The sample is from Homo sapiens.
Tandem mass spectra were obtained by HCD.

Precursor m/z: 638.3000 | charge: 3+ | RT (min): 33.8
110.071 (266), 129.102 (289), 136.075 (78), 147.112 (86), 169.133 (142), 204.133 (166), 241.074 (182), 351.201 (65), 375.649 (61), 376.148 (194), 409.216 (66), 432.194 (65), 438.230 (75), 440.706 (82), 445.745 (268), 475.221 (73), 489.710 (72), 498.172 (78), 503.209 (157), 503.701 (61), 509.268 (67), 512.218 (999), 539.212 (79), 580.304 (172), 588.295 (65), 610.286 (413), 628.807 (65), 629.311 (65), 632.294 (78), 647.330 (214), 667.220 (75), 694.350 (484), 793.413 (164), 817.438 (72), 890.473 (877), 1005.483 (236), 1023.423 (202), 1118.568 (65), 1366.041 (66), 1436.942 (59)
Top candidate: FC(cam)EKNDTQPVNAASFGK
Est. probability: 0.99
Chemical formula: C82H125N23O28S | Calculated mass: 1911.8785 Da | Precursor error: -0.2 ppm | Share of listed intensity explained: 66% | Backbone bonds with an ion: 9 of 16 | From protein: Transcription factor RFX4 (RFX4, Q33E94) | Residues: 89-105 | Precursor neutral mass: 1911.878 Da | Residues whose order the peaks leave open: F1-Q8
Annotated peaks:
mz,ion
512.218,b8^2+
890.473,y9
694.350,y7
610.286,b10^2+
129.102,y1-18
445.745,y9^2+
1023.423,b8
580.304,y6
204.133,y2
793.413,y8
503.209,b8-18^2+
147.112,y1
632.294,precursor-18^3+
438.230,y4
509.268,y5
351.201,y3
503.701,b8-17^2+